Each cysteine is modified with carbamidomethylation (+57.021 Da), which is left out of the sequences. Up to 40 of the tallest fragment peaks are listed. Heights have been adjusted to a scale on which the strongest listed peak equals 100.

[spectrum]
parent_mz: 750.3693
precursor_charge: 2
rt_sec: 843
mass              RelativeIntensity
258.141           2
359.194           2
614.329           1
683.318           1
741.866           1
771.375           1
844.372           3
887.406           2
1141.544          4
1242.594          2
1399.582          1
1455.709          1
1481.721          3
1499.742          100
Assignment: KETPSLDDAGNQPK (prob. 90%)
Mods: none | Calculated monoisotopic mass: 1498.7264 Da | Error: -1.5 ppm | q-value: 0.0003 | Neutral mass: 1498.724 Da | Specificity: one end was not made by the enzyme
Assigned peaks: 258.141 is b2 | 359.194 is b3 | 614.329 is y6 | 741.866 is prec-NH3++ | 771.375 is b7 | 844.372 is y8 | 1141.544 is y11 | 1242.594 is y12

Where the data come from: The sample comes from Flavobacterium johnsoniae. Protease used: trypsin. These spectra were measured on timsTOF Pro.